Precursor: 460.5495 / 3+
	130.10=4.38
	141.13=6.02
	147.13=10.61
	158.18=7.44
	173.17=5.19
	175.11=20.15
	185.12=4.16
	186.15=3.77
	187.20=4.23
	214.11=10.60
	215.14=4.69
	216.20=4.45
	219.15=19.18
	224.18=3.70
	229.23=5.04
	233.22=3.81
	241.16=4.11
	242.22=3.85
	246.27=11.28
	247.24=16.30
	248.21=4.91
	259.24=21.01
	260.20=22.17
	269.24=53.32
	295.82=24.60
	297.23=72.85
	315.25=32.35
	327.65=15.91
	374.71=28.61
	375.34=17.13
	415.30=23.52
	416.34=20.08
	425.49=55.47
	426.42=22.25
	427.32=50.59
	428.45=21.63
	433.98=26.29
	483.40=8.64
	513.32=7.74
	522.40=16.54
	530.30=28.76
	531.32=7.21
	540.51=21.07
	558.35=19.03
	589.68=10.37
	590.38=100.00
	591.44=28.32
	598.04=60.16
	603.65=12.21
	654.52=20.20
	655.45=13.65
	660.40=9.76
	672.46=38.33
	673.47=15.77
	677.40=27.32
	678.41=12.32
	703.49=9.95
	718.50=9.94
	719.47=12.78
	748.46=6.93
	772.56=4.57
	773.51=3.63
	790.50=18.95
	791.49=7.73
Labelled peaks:
175.11,y1 +R
427.32,y3 +HD
590.38,y4 +Y
295.82,y4(2+)
703.49,y5 +I
483.40,y7(2+) +DF
540.51,y8(2+) +N
598.04,y9(2+) +D
415.30,b3 +(+57.02)-KDN
530.30,b4 +D
677.40,b5 +F
790.50,b6 +I
603.65,b9(2+) +YHD
513.32,b4-NH3
591.44,y4 M+1
678.41,b5 M+1
791.49,b6 M+1
Likeliest peptide: (+57.02)-KDNDFIYHDR - tentative, 50%; alternatively K(+57.02)DNDFIYHDR - tentative, 40%
From protein: Programmed cell death 6-interacting protein (PDCD6IP, Q8WUM4)
Position in protein: 313-322
Organism: Homo sapiens
Measured neutral mass: 1378.627 Da

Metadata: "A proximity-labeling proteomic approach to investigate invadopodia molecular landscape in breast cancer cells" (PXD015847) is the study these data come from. Origin (species): Homo sapiens. Experimental condition: strain: MDA-MB-231; material: cells; extract: avidin pulldown of biotinylated proteins. Digestion enzyme: trypsin. Run on LTQ Orbitrap Velos. Fragment tolerance: 0.5 m/z.